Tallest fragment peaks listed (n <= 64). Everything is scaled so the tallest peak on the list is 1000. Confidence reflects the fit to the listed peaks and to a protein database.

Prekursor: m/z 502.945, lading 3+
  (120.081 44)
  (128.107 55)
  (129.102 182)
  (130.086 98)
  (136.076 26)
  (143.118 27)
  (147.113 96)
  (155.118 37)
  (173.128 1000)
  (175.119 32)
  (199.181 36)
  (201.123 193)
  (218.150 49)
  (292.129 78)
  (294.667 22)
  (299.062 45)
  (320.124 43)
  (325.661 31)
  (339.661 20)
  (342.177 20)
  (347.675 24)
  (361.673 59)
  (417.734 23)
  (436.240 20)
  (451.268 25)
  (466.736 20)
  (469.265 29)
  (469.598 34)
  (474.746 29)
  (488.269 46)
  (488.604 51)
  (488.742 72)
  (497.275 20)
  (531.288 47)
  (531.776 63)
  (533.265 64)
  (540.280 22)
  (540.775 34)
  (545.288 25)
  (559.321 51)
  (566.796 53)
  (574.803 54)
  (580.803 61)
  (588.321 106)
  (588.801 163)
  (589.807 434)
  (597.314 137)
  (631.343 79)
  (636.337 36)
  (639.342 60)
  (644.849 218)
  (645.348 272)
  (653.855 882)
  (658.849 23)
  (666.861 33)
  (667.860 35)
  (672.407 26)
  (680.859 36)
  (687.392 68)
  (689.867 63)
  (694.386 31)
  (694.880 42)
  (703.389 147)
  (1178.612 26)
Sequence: TVLIQELINNIAK plus a calcium ion in place of two protons (+37.947 Da), site not determined - 90%
Explained peaks: y1-H2O = 129.102, y1-NH3 = 130.086, y1 = 147.113, a2 = 173.128, b2 = 201.123, y2 = 218.150, internal INN = 342.177, y11 3+ = 436.240, y12 3+ = 469.265, y12 3+ isotope = 469.598, precursor-NH3 3+ = 497.275, y9 2+ = 540.775, y5 = 559.321, y10-NH3 2+ = 588.801, y10 2+ = 597.314, y11-H2O 2+ = 644.849, y11-NH3 2+ = 645.348, y11 2+ = 653.855, y6 = 672.407, y12-H2O 2+ = 694.386, y12-NH3 2+ = 694.880, y12 2+ = 703.389

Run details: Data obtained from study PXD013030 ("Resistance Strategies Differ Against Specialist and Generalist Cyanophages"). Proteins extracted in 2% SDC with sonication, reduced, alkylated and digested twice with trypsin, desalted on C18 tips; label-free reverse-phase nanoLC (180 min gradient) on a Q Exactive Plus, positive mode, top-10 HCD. The sample: organism: Synechococcus; treatment: cyanophage infection. Protease for the digest: trypsin. Fragmented using HCD.